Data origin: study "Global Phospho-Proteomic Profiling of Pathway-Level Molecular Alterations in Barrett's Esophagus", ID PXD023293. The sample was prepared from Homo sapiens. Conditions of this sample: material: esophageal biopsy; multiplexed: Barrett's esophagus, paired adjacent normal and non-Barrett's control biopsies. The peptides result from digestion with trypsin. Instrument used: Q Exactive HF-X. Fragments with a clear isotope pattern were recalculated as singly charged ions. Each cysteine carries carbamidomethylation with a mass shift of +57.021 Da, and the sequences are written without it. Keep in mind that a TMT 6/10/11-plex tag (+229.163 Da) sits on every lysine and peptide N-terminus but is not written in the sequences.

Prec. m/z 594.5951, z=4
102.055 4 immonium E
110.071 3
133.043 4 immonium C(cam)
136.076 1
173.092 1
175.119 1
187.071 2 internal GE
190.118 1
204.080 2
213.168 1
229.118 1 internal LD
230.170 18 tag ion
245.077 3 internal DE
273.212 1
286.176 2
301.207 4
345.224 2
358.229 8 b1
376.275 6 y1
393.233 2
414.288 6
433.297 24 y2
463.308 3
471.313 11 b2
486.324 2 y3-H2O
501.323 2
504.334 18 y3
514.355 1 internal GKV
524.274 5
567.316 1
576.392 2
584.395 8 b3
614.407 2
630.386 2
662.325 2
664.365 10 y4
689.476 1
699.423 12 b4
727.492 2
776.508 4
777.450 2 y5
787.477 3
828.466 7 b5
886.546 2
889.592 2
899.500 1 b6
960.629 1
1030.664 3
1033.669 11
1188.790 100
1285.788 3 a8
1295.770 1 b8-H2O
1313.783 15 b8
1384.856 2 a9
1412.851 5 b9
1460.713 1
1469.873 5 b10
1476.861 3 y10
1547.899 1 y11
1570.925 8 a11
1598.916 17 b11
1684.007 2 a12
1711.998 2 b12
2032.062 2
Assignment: QILDEAGKVGELCAGK (confidence 99%)
Modifications: only the fixed ones; Molecular formula: C95[13C]12H182N23[15N]3O31S; Monoisotopic mass: 2374.3499 Da; Intensity explained: 53%; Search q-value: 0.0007; Protein's organism: Homo sapiens; Observed mass: 2374.351 Da; Order not fixed by the main ion series: G7-K8